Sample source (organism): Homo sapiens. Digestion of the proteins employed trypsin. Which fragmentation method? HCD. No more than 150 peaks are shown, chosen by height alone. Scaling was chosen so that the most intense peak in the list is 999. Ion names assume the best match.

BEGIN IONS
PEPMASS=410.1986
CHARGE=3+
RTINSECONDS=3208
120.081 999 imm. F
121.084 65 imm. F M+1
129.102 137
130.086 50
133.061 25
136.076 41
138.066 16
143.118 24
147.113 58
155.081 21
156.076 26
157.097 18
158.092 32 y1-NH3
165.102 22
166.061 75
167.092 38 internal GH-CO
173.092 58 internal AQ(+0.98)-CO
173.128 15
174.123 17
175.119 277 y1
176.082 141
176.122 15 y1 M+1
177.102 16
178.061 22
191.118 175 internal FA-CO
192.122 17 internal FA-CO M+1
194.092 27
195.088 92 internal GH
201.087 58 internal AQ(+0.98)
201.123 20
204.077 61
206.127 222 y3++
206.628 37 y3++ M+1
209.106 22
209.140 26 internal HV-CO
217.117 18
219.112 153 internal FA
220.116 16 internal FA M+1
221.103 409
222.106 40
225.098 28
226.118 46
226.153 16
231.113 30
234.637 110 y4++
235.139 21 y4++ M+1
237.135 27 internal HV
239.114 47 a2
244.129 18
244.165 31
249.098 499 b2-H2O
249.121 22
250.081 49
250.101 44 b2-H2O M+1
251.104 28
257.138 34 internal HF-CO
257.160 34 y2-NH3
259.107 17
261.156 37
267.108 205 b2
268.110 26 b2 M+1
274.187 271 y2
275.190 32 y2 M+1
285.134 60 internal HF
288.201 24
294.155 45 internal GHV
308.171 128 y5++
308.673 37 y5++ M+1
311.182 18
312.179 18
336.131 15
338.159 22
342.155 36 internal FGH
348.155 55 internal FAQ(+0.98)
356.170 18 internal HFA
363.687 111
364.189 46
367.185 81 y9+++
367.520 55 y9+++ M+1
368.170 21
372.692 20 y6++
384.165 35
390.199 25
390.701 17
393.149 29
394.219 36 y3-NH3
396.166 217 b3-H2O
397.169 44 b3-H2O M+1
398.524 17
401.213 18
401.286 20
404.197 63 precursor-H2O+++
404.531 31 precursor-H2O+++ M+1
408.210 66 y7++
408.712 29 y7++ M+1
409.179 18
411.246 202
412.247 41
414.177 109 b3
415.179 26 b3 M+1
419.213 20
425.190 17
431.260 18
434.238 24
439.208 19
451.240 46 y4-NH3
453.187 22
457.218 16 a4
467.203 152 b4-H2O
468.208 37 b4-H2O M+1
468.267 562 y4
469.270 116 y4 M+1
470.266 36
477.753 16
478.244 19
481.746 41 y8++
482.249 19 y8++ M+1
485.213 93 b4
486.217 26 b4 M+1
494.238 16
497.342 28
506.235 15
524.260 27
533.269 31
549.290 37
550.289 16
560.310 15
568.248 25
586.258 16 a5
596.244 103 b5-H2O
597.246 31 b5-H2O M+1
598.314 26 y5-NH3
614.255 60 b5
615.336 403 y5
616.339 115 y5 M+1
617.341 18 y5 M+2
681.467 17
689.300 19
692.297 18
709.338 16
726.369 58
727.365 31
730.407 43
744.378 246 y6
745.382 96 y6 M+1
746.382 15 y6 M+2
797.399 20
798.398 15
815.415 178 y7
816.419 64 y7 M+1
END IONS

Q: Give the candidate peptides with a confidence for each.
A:
1) EHFAQ(+0.98)FGHVR (prob. 99%)